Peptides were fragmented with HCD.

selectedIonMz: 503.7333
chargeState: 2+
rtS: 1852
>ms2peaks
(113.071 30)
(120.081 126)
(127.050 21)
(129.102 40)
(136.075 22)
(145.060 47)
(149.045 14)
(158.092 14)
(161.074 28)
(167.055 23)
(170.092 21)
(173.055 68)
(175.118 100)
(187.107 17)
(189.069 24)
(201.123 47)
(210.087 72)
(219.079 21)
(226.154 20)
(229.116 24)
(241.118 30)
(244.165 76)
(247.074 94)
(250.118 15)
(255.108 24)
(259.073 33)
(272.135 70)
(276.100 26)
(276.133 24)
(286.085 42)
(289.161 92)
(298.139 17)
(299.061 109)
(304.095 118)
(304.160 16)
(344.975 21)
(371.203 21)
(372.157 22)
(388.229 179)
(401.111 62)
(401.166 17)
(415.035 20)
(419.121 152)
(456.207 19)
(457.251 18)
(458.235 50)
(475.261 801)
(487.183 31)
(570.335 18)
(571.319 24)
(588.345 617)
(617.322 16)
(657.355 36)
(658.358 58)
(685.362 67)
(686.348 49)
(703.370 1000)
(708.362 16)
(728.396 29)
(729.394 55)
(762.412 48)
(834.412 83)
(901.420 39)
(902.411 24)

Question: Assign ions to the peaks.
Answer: y1 +R 175.118, y2 +N 289.161, y3 +V 388.229, y4 +S 475.261, y5 +L 588.345, y6 +D 703.370, y7 +M 834.412, b2 +N[Deamidated]G 173.055, b3 +M 304.095, b4 +D 419.121, y1-NH3 158.092, y2-NH3 272.135, y3-NH3 371.203, y4-H2O 457.251, y4-NH3 458.235, y5-H2O 570.335, y5-NH3 571.319, y6-H2O 685.362, y6-NH3 686.348, b3-H2O 286.085, b4-H2O 401.111, a2 145.060, a3 276.100, int GM-CO 161.074, int SV 187.107, int GM 189.069, int LS 201.123, int MD-CO 219.079, int DL 229.116, int MD 247.074

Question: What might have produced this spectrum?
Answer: N[Deamidated]GMDLSVNR
Estimated probability: 99%
Could also be: none